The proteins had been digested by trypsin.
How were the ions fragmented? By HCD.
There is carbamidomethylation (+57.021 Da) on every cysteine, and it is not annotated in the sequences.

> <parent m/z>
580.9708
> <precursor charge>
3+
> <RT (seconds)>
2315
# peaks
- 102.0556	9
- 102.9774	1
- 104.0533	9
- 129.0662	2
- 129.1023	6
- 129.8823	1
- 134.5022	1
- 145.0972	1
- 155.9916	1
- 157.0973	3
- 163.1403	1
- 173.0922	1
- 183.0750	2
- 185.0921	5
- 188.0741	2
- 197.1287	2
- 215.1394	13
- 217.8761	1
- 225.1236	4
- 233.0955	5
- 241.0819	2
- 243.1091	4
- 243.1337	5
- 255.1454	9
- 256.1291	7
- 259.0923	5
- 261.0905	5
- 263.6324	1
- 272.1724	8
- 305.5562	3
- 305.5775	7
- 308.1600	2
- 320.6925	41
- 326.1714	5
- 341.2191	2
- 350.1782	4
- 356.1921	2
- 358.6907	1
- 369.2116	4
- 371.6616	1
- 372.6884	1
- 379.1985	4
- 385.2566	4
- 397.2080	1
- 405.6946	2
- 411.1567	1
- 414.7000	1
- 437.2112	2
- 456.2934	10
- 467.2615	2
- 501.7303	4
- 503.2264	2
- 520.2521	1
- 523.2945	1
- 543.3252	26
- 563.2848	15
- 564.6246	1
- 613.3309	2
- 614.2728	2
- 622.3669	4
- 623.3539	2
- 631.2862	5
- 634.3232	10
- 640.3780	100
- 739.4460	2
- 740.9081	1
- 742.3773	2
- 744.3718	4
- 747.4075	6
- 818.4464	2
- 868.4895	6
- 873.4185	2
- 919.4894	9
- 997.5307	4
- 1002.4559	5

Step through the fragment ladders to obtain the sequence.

Precursor m/z 580.9708, charge 3+, neutral mass 1739.891 Da.

y ladder from the C-terminus, baseline water + proton = 19.018:
y2 272.1724: +253.1546 = a mass that would fit P + R
y3 385.2566: +113.0842 = L/I
y4 456.2934: +71.0368 = A
y5 543.3252: +87.0318 = S
y6 640.3780: +97.0528 = P
y7 739.4460: +99.0680 = V
y8 868.4895: +129.0435 = E
y9 997.5307: +129.0412 = E
From the last y ion to the intact peptide (MH+): 743.37 = an unread stretch

The b ions, taken from the N-terminus, build up from a proton (1.007):
b2 261.0905: +260.0832 = a mass that would fit E + M
b4 503.2264: +242.1359 = a mass that would fit E + L/I, or K + N
b5 631.2862: +128.0598 = Q
b6 744.3718: +113.0856 = L/I
b7 873.4185: +129.0467 = E
b8 1002.4559: +129.0374 = E

Sequence with mass gaps: {260.0832}{242.1359}QLEEVPSAL{253.1546}. L is written for L/I.

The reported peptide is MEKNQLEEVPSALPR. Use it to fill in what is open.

ME weighs 260.083, for the gap of 260.0832.
KN weighs 242.138, for the gap of 242.1359.
PR weighs 253.154, for the gap of 253.1546.
Whole peptide: calculated 1739.888 Da, measured 1739.891.

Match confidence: 0.99
Peak annotations:
y6 640.3780
y6^2 320.6925
y5 543.3252
internal LE-CO 215.1394
y4 456.2934
y2-NH3 255.1454
E immonium 102.0556
M immonium 104.0533
y2 272.1724
internal PSA 256.1291
y8 868.4895
a2 233.0955
internal EVP 326.1714
b5 631.2862
b8 1002.4559
internal PS 185.0921
internal LE 243.1337
internal EE 259.0923
b2 261.0905
internal LE-H2O 225.1236
b8^2 501.7303
y6-H2O 622.3669
internal PSAL 369.2116
y3 385.2566
internal NQ 243.1091
b6 744.3718
y9 997.5307
internal PS-CO 157.0973
b7 873.4185
internal VP 197.1287
y7 739.4460
b7^2 437.2112
internal EE-H2O 241.0819
internal EVP-H2O 308.1600
y6-NH3 623.3539
b4 503.2264
internal NQL 356.1921
y13^2 740.9081
b6^2 372.6884